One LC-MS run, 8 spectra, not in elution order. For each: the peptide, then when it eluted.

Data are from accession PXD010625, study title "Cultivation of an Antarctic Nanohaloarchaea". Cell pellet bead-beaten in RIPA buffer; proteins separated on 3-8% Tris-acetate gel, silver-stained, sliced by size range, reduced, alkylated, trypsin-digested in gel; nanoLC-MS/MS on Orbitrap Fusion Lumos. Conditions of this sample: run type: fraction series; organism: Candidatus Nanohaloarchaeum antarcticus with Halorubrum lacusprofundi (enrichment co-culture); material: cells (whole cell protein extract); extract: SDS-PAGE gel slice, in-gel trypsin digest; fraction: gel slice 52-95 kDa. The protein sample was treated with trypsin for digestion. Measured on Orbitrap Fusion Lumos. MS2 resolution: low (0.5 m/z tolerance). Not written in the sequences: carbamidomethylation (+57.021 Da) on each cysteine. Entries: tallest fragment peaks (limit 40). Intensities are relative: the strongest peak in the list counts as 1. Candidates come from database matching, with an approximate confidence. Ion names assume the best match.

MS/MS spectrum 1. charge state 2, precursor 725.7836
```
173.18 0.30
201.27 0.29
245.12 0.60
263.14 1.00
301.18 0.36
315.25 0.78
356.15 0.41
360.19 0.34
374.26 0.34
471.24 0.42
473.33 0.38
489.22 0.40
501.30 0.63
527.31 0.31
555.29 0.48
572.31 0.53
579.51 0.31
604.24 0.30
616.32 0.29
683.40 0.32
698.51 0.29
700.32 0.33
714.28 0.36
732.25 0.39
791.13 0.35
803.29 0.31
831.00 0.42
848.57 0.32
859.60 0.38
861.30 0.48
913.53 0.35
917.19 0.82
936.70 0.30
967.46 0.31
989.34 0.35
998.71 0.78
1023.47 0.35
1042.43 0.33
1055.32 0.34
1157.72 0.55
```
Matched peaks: 263.14 [y2], 315.25 [b3], 501.30 [b4], 572.31 [b5], 555.29 [b5-NH3], 700.32 [b6], 173.18 [a2], 201.27 [b2]
Candidate peptides: {"SLNWAQDDEEDE": "firm"}
RT (min): 30.5

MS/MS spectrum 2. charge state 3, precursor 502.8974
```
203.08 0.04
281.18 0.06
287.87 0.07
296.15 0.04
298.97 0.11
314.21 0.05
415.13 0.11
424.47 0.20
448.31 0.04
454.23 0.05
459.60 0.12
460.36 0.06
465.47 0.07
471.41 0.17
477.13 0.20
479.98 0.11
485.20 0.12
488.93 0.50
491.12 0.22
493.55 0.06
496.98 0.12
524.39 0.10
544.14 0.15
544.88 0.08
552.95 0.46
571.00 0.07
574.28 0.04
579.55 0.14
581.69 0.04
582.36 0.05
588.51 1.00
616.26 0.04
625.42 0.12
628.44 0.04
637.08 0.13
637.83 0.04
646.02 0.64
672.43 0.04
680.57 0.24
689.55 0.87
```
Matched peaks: 588.51 [y10^2], 689.55 [y12^2 or y5], 646.02 [y11^2], 488.93 [y8^2], 552.95 [y9^2], 424.47 [y7^2], 496.98 [p-H2O^3], 479.98 [y8-H2O^2], 287.87 [y4^2], 574.28 [y4]
Candidate peptides: {"[Acetyl]-SSDAQEASDDRRK": "firm"}
RT (min): 18.8

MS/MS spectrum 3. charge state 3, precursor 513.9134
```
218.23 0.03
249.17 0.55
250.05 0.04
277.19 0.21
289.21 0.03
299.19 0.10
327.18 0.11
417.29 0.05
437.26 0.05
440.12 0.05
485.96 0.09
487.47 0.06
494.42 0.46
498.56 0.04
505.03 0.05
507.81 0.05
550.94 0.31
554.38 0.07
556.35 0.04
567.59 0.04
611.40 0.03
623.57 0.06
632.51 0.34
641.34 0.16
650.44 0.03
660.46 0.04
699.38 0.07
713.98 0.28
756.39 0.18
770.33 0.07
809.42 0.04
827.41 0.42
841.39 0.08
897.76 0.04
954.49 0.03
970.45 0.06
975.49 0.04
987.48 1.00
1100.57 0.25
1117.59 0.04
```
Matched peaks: 987.48 [y9], 249.17 [a2], 494.42 [y9^2], 827.41 [y8], 632.51 [y11^2], 550.94 [y10^2], 713.98 [y12^2], 1100.57 [y10], 277.19 [b2], 756.39 [y7], 641.34 [y6], 485.96 [y9-NH3^2], 554.38 [y5], 970.45 [y9-NH3], 417.29 [y4], 440.12 [b3], 809.42 [y8-H2O], 289.21 [y3], 218.23 [y2]
Candidate peptides: {"IYYLCADSHQAAK": "firm"}
RT (min): 26.1

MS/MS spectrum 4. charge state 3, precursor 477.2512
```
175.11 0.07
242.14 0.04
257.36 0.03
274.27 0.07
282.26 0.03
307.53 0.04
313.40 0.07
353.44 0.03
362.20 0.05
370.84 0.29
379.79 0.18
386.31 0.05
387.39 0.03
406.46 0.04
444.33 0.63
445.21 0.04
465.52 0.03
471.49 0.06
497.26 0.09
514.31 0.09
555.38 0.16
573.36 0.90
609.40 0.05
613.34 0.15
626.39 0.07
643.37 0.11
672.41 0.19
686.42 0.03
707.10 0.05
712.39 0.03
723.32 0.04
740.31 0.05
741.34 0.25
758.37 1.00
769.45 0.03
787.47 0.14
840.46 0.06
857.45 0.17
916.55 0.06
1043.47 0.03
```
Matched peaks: 758.37 [b6], 573.36 [y5], 444.33 [y4], 370.84 [b6-H2O^2], 741.34 [b6-NH3], 672.41 [y6], 379.79 [b6^2], 857.45 [b7], 555.38 [y5-H2O], 787.47 [y7], 643.37 [b5], 514.31 [b4], 497.26 [b4-NH3], 626.39 [b5-NH3], 274.27 [y2], 175.11 [y1], 840.46 [b7-NH3], 916.55 [y8], 740.31 [b6-H2O], 386.31 [b3], 445.21 [y4 M+1], 769.45 [y7-H2O], 1043.47 [b9]
Candidate peptides: {"QRTQEDVEGIVR": "firm"}
RT (min): 25.1

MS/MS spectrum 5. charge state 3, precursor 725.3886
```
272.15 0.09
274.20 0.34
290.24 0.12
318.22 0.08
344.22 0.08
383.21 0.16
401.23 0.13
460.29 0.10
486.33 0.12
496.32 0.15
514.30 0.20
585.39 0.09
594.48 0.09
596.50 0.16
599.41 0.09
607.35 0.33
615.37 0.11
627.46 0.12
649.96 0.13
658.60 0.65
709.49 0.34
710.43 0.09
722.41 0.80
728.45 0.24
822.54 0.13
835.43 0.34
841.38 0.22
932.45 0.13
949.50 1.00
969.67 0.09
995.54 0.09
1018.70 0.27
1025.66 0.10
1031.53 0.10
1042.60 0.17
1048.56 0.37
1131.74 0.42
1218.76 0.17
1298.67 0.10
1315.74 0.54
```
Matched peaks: 949.50 [y8], 722.41 [y6], 658.60 [y12^2], 1315.74 [y12], 1048.56 [y9], 835.43 [y7], 274.20 [y2], 607.35 [y5], 728.45 [b7], 841.38 [b8-H2O], 514.30 [b5], 1218.76 [y11], 383.21 [b4-H2O], 496.32 [b5-H2O], 932.45 [y8-NH3], 401.23 [b4], 627.46 [b6], 486.33 [a5], 460.29 [y4], 1031.53 [y9-NH3], 1298.67 [y12-NH3], 599.41 [a6], 995.54 [b10-H2O], 272.15 [b3]
Candidate peptides: {"GITELITMPGLVNLDFADVR": "firm"}
RT (min): 44.9

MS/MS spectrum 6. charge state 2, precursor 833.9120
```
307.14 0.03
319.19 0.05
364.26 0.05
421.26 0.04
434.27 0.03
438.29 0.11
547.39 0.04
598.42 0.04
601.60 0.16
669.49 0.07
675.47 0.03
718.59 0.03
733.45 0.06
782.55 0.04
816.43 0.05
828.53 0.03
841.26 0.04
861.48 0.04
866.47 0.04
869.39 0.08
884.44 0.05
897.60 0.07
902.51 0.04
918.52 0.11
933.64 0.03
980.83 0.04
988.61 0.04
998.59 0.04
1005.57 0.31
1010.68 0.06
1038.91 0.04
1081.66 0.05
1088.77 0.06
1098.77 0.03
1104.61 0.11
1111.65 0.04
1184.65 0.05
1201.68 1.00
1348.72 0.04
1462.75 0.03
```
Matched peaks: 1201.68 [y10], 1005.57 [y8], 601.60 [y10^2], 438.29 [a5], 1104.61 [y9], 918.52 [y7], 733.45 [y5], 1184.65 [y10-NH3], 319.19 [b4], 1348.72 [y11], 988.61 [y8-NH3], 547.39 [y4], 861.48 [y6], 434.27 [y3], 1462.75 [y13]
Candidate peptides: {"GFGGFPVSGQWLVCR": "firm"}
RT (min): 38.8

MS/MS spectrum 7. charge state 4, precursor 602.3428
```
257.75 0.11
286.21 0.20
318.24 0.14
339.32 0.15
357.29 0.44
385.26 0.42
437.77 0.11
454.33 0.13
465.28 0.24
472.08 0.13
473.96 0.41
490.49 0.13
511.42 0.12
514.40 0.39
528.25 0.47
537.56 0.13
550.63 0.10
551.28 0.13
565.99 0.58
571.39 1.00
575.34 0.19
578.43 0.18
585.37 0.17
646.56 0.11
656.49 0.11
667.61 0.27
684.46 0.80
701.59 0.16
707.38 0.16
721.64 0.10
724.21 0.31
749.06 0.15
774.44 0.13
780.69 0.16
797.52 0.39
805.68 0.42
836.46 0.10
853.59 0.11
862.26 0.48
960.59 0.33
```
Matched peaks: 571.39 [y7], 684.46 [y8], 862.26 [b15^2], 805.68 [b14^2], 514.40 [y6], 797.52 [y9], 960.59 [y10], 724.21 [b13^2], 667.61 [b12^2], 465.28 [b5], 286.21 [y7^2], 575.34 [b15^3], 578.43 [b6], 707.38 [b7], 318.24 [y4], 537.56 [y11^2], 257.75 [y6^2], 836.46 [b8]
Candidate peptides: {"HAAQGLEEKKQILYLLGPVGGGK": "firm"}
RT (min): 32.6

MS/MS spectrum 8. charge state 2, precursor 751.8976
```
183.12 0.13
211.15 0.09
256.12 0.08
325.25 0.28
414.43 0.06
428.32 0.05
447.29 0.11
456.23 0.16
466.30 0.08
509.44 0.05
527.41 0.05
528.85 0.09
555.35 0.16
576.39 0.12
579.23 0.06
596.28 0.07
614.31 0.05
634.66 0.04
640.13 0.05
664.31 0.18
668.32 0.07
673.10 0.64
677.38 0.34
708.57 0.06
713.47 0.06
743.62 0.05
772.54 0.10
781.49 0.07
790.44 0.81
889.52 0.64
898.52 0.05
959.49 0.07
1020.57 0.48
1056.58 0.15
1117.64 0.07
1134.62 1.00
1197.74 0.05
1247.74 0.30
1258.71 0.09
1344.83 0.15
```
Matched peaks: 1134.62 [y11], 790.44 [y8], 673.10 [y13^2], 889.52 [y9], 1020.57 [y10], 677.38 [y7], 1247.74 [y12], 1344.83 [y13], 1056.58 [b10], 576.39 [y6], 447.29 [y5], 772.54 [y8-H2O], 256.12 [b3], 466.30 [b5-NH3], 596.28 [b6-H2O], 1117.64 [y11-NH3], 708.57 [y14^2], 713.47 [b7], 614.31 [b6], 1197.74 [b12-NH3]
Candidate peptides: {"SAPLNMVLTETGAAK": "firm"}
RT (min): 34.2